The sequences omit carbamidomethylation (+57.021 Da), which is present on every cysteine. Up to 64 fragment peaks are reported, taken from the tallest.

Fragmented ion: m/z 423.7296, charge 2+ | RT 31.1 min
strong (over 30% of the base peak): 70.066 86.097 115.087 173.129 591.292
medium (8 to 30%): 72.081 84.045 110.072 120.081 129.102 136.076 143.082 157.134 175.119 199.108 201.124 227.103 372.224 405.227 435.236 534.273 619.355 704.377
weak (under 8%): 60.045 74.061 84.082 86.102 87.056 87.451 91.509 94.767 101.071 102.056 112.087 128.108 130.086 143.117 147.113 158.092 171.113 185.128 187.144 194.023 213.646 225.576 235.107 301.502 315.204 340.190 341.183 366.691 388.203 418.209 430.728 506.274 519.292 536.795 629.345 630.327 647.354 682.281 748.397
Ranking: {"AALGEMVR": 0.99}
Modified residues: none
Molecular formula: C35H63N11O11S
Calculated monoisotopic mass: 845.4429 Da
Precursor mass error: +2.0 ppm
Share of listed intensity explained: 42%
Bond coverage: 5 of 7
From protein: DEAD/DEAH box helicase (OGH68_06810, A0ABY6I5E1)
Neutral mass: 845.445 Da
Order taken from the database: M6-V7
Ion assignments: imm. V at 72.081; imm. E-H2O at 84.045; imm. L/I at 86.097; imm. E at 102.056; imm. R-NH3 at 112.087; a2 at 115.087; b2 at 143.082; y1-NH3 at 158.092; y1 at 175.119; y3 at 405.227; y4 at 534.273; y5 at 591.292; y6 at 704.377

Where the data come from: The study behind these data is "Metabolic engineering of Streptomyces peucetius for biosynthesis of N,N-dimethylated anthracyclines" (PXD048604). The sample was sourced from Streptomyces peucetius subsp. caesius. The enzyme used for digestion was trypsin. The spectra come from Q Exactive HF, and fragmentation was by HCD.